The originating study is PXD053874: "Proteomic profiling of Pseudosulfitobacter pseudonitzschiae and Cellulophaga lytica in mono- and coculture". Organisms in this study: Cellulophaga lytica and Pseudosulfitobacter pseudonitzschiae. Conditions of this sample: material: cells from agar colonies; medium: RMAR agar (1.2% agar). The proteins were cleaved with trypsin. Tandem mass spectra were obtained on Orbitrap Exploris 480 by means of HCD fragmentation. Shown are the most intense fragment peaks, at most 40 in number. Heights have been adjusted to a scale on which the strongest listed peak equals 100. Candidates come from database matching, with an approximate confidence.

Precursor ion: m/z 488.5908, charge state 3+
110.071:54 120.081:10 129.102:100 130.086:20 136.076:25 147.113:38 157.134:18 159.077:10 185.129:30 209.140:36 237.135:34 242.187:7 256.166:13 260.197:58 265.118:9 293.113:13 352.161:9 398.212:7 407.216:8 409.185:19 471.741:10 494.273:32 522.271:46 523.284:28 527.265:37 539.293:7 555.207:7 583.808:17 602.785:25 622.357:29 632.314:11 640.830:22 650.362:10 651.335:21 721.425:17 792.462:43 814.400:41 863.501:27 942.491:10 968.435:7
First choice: HVDGIKYEFDLK (firm, 99%)
Calculated mass: 1462.7456 Da | Mass error: +3.4 ppm | Intensity explained: 67% | Cleavages seen: 9 of 11
Fragment ions: 129.102 y1-H2O+; 260.197 y2+; 110.071 Imm-H; 522.271 b5+; 814.400 y6+; 147.113 y1+; 209.140 a2+; 237.135 b2+; 494.273 a5+; 602.785 b10++; 136.076 Imm-Y; 651.335 y5+; 130.086 y1-NH3+; 409.185 b4+; 293.113 int. YE; 120.081 Imm-F; 471.741 b8++; 650.362 b6+; 942.491 y7+; 265.118 int. YE-CO; 352.161 b3+; 407.216 b7++; 555.207 int. YEFD; 242.187 y2-H2O+; 398.212 b7-H2O++
Looks chimeric with: IAAVVGFTAK (2+, m/z 488.80): 185.129 b2+; 256.166 b3+; 622.357 y6+; 721.425 y7+; 792.462 y8+; 863.501 y9+